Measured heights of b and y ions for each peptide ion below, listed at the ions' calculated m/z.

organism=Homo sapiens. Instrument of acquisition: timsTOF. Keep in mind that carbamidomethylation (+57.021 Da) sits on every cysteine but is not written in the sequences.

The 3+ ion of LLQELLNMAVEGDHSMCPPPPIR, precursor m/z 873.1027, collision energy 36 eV
355.234:0.47 (b3);
482.309:0.32 (y4);
484.277:0.44 (b4);
597.361:1.00 (b5);
676.414:0.30 (y6);
682.316:0.59 (y12^2+);
710.445:0.65 (b6);
746.837:0.40 (y13^2+);
831.890:0.56 (y15^2+);
836.445:0.49 (y7);
897.410:0.52 (y16^2+);
954.432:0.58 (y17^2+);
955.528:0.32 (b8);
1010.974:0.63 (y18^2+);
1067.516:0.47 (y19^2+);
1068.500:0.36 (b19^2+);
1125.634:0.24 (b10);
1132.037:0.23 (y20^2+);
1196.066:0.45 (y21^2+);
1252.608:0.36 (y22^2+);
1254.676:0.38 (b11);
1363.625:0.41 (y12)

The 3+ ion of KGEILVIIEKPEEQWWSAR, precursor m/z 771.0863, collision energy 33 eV
315.166:0.38 (b3);
333.188:0.53 (y3);
428.250:0.41 (b4);
519.267:0.41 (y4);
541.334:0.48 (b5);
546.249:0.45 (y8^2+);
594.775:0.84 (y9^2+);
640.403:0.62 (b6);
658.823:0.37 (y10^2+);
675.406:0.25 (b12^2+);
705.347:0.29 (y5);
723.344:0.54 (y11^2+);
739.927:0.89 (b13^2+);
753.487:0.26 (b7);
779.886:0.62 (y12^2+);
833.405:0.19 (y6);
836.428:0.39 (y13^2+);
866.571:0.22 (b8);
885.962:0.60 (y14^2+);
896.996:0.41 (b15^2+);
942.504:0.43 (y15^2+);
962.448:0.35 (y7);
995.614:0.24 (b9);
999.046:0.43 (y16^2+);
1063.568:0.53 (y17^2+);
1091.490:0.27 (y8);
1092.078:1.00 (y18^2+);
1123.708:0.38 (b10);
1188.543:0.27 (y9)

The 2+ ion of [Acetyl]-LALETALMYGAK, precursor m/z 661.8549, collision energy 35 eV
218.150:0.29 (y2);
340.223:0.53 (b3);
438.235:0.70 (y4);
469.266:0.31 (b4);
569.275:0.57 (y5);
641.350:0.30 (b6);
682.359:0.43 (y6);
753.396:0.35 (y7);
754.435:0.41 (b7);
854.444:0.22 (y8);
983.487:1.00 (y9);
1096.571:0.49 (y10);
1167.608:0.33 (y11)

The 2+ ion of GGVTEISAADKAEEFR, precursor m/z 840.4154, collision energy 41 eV
322.187:1.00 (y2);
444.209:0.89 (b5);
451.230:0.58 (y3);
557.293:0.86 (b6);
580.273:0.32 (y4);
644.325:0.39 (b7);
651.310:0.29 (y5);
715.362:0.69 (b8);
894.432:0.23 (y7);
965.469:0.43 (y8);
1036.506:0.38 (y9);
1123.538:0.34 (y10);
1229.601:0.29 (b13);
1236.622:0.27 (y11);
1358.643:0.51 (b14)

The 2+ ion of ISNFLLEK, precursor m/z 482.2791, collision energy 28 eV
201.123:0.03 (b2);
276.155:0.09 (y2);
389.239:0.23 (y3);
462.235:0.23 (b4);
502.324:0.14 (y4);
575.319:0.09 (b5);
649.392:0.47 (y5);
688.403:0.04 (b6);
763.435:0.49 (y6);
817.445:0.02 (b7);
850.467:1.00 (y7)

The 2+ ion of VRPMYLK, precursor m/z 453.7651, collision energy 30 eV
256.177:0.85 (b2);
260.197:0.49 (y2);
423.260:0.79 (y3);
484.270:0.46 (b4);
647.333:1.00 (b5);
760.417:0.29 (b6);
807.455:0.33 (y6)

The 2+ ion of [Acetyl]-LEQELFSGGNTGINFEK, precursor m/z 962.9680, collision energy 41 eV
276.155:0.32 (y2);
285.145:0.44 (b2);
413.203:1.00 (b3);
423.224:0.41 (y3);
537.267:0.30 (y4);
542.246:0.57 (b4);
650.351:0.44 (y5);
655.330:0.76 (b5);
707.372:0.19 (y6);
802.398:0.53 (b6);
808.420:0.29 (y7);
889.430:0.34 (b7);
922.463:0.17 (y8);
946.452:0.36 (b8);
979.484:0.19 (y9);
1036.506:0.35 (y10);
1117.516:0.28 (b10);
1123.538:0.53 (y11);
1218.564:0.30 (b11);
1270.606:0.55 (y12);
1383.690:0.29 (y13);
1388.669:0.45 (b13);
1512.733:0.33 (y14)